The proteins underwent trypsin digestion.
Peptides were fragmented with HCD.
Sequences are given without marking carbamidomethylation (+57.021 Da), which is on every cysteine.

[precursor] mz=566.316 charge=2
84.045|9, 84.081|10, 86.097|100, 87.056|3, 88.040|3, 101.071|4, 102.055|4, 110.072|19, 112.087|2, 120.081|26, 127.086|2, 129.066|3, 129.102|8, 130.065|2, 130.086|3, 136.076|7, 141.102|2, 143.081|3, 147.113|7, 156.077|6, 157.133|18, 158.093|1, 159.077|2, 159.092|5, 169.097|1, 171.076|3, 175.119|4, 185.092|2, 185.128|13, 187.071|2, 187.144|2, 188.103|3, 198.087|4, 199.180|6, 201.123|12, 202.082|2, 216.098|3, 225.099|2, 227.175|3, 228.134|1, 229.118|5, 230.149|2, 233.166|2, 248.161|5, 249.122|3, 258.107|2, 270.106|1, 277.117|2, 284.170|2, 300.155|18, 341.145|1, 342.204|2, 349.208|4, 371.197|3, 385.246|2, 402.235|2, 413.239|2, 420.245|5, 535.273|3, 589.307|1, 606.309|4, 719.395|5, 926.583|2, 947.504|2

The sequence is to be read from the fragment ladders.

Neutral precursor mass: 1130.617 Da, from m/z 566.316 at charge 2+.

y series read C-terminus first; origin at water plus a proton (19.018):
y1 147.113: +128.095 = K
y2 248.161: +101.048 = T
y3 349.208: +101.047 = T
y4 420.245: +71.037 = A
y5 535.273: +115.028 = D
y6 606.309: +71.036 = A
y7 719.395: +113.086 = L/I
y9 947.504: +228.109 = a mass that would fit D + L/I, or E + V, or M + P
How far from the last y ion to MH+? 184.12 = a mass that would fit A + L/I

b series, N-terminal residue first, counted from a proton (1.007):
b2 185.128: +184.121 = a mass that would fit A + L/I
b3 300.155: +115.027 = D
b4 413.239: +113.084 = L/I

Partial sequence: [gap 184.121]DLLADATTK. L stands for leucine or isoleucine, which have the same mass.

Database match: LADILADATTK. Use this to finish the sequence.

The gap of 184.121 is LA, calculated 184.121.
Whole peptide: calculated 1130.618 Da, measured 1130.617.

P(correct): 99%
Marked peaks: {"84.081": "imm K-17", "86.097": "imm L/I", "88.040": "imm D", "129.102": "y1-18", "130.086": "y1-17", "147.113": "y1", "157.133": "a2", "159.077": "internal-AD-28", "185.128": "b2", "187.071": "internal-AD", "199.180": "internal-IL-28", "201.123": "internal-DI-28", "227.175": "internal-IL", "229.118": "internal-DI", "230.149": "y2-18", "248.161": "y2", "258.107": "internal-ADA", "300.155": "b3", "342.204": "internal-DIL", "349.208": "y3", "385.246": "a4", "402.235": "y4-18", "413.239": "b4", "420.245": "y4", "535.273": "y5", "606.309": "y6", "719.395": "y7", "947.504": "y9"}